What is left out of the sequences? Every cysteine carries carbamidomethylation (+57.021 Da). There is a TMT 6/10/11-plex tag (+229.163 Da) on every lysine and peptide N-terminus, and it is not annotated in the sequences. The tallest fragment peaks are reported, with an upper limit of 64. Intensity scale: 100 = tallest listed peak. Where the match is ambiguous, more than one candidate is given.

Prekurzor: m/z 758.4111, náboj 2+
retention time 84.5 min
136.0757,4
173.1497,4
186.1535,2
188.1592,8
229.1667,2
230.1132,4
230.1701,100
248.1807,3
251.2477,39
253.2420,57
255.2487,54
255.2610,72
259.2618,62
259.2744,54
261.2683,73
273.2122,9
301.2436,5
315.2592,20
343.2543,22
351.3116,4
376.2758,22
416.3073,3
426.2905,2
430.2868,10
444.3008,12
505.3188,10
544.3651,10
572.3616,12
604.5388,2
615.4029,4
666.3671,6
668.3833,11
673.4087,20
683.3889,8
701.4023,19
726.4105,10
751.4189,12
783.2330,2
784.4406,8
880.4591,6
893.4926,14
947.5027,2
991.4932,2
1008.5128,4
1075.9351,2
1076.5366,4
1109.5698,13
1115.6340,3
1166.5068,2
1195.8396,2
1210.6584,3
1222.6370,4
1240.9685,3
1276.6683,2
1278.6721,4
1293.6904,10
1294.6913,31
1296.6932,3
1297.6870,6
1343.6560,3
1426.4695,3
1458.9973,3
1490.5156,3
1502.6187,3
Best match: LTQEM(ox)YEK (secure)
Precursor error: +1.3 ppm
Backbone bonds with an ion: 7 of 7
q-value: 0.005
Protein match: Hypoxia up-regulated protein 1 (MGAL_10B092176B, A0A8B6D5X1)
Residues: 130-137
Taxon: Mytilus galloprovincialis
Measured neutral mass: 1514.808 Da
Peak assignments: y1 = 376.2758; y2 = 505.3188; y3 = 668.3833; b1 = 343.2543; b2 = 444.3008; b3 = 572.3616; b4 = 701.4023; y4-CH4SO = 751.4189; y5-CH4SO = 880.4591; y7-CH4SO = 1109.5698; b2-H2O = 426.2905; b4-H2O = 683.3889; b5-CH4SO = 784.4406; b6-CH4SO = 947.5027; a1 = 315.2592; a2 = 416.3073; a3 = 544.3651; a4 = 673.4087; parent-CH4SO^2+ = 726.4105; imm(Y) = 136.0757; intact tag = 230.1701

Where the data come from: The material is from Mytilus galloprovincialis. Experimental condition: material: oocytes; multiplexed conditions: seawater control, DMSO 1.5 M, ethylene glycol 1.5 M, each cryoprotectant with flash freezing or monitored slow freezing; fraction: 4. Digestion enzyme: trypsin. Note that the instrument was LTQ Orbitrap Elite.